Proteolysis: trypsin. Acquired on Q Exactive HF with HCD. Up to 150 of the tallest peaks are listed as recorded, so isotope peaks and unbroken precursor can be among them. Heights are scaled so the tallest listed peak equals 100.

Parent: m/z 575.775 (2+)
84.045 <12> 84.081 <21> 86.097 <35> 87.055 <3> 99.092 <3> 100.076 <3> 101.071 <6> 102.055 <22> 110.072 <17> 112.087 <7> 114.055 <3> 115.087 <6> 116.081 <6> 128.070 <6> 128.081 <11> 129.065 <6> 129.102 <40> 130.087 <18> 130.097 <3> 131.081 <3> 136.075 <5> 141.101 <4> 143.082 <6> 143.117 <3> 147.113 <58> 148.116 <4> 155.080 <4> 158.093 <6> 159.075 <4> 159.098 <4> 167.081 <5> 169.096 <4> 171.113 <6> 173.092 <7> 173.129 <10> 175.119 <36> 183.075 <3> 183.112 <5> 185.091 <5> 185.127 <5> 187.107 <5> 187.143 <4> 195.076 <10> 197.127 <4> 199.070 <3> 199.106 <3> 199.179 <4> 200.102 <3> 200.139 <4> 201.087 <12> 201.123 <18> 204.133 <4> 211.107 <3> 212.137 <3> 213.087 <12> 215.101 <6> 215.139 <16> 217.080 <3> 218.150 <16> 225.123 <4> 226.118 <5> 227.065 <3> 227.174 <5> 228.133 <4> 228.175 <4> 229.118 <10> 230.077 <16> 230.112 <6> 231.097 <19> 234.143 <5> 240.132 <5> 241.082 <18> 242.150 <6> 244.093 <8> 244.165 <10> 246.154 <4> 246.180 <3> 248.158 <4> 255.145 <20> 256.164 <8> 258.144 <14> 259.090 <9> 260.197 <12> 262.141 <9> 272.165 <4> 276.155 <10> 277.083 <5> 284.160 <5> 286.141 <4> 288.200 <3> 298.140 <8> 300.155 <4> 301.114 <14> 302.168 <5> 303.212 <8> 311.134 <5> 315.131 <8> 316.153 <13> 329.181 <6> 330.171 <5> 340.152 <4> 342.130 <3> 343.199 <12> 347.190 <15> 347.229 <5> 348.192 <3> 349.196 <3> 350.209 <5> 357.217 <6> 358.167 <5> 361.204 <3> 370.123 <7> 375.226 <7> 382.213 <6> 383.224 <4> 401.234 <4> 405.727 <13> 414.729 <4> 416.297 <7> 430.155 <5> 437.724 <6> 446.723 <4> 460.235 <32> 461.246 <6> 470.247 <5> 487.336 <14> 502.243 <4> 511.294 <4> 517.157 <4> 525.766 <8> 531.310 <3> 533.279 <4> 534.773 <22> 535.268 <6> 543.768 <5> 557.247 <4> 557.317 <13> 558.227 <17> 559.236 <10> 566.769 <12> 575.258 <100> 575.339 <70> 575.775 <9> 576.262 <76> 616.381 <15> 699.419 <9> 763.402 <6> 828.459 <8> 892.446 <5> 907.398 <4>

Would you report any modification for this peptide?
The answer is yes: oxidation on M4.

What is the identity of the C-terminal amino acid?
K, that is, lysine.

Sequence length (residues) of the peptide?
The peptide is 9 residues long.

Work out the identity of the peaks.
147.113 [y1]; 303.212 [y2]; 416.297 [y3]; 487.336 [y4]; 616.381 [y5]; 763.402 [y6]; 382.213 [y6++]; 892.446 [y7]; 446.723 [y7++]; 259.090 [b2]; 129.102 [y1-H2O]; 130.087 [y1-NH3]; 350.209 [y6-CH4SO++]; 828.459 [y7-CH4SO]; 414.729 [y7-CH4SO++]; 437.724 [y7-H2O++]; 502.243 [y8-H2O++]; 241.082 [b2-H2O]; 370.123 [b3-H2O]; 517.157 [b4-H2O]; 102.055 [a1]; 231.097 [a2]; 566.769 [precursor-H2O++]; 575.775 [precursor++]; 84.045 [imm(E-H2O)]; 84.081 [imm(K-NH3)]; 86.097 [imm(L/I)]; 112.087 [imm(R-NH3)]; 148.116 [y1 isotope]

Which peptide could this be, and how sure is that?
1) EEEM[Oxidation]EALRK, confident, 99%

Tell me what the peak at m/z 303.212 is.
That peak, m/z 303.212, is y2: the last 2 residues (RK), charge 1+.

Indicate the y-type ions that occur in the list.
y1, y2, y3, y4, y5, y6 and y7.

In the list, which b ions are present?
b2.

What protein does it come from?
Paramyosin (unc-15, P10567, Caenorhabditis elegans), residues 507 to 515.